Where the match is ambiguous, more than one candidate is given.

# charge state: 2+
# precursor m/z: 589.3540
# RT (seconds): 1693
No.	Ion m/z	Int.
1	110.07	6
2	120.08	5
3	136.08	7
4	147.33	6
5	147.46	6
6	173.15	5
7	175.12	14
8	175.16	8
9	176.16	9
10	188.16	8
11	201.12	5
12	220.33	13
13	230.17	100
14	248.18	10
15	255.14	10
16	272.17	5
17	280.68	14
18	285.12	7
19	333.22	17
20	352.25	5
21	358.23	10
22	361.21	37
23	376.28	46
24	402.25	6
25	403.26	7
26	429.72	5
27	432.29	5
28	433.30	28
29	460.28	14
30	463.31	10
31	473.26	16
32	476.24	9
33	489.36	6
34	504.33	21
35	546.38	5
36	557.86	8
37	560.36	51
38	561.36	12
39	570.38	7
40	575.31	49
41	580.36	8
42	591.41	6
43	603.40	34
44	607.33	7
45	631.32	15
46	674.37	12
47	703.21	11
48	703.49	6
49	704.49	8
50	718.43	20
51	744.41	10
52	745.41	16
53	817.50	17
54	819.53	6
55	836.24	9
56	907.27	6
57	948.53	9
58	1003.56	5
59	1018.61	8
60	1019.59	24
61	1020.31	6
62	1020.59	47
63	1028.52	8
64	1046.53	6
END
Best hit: (+229.16)-MVDVAGK(+229.16)
Reliability: confident
Molecular formula: C46[13C]8H94N10[15N]2O14S; Calculated monoisotopic mass: 1176.6942 Da; Error: -0.7 ppm; Bonds covered: 6 of 6; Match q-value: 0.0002; From protein: Cyclic pyranopterin monophosphate synthase (moaC, A0A6P1ZH41); Location: 15-21; Stretches of unproven order: none
Ion assignments:
230.17: whole tag
333.22: a1
361.21: b1
376.28: y1
432.29: a2
433.30: y2
460.28: b2
504.33: y3
575.31: b3
603.40: y4
674.37: b4
718.43: y5
745.41: b5
817.50: y6

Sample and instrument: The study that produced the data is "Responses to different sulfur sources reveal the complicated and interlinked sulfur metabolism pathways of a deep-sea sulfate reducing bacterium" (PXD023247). This one is from Oceanidesulfovibrio marinus. Recorded for this sample: run type: fraction series; strain: CS1; material: cells. For digestion, trypsin was used. The fragmentation method was HCD, and the measurements were made on Q Exactive Plus.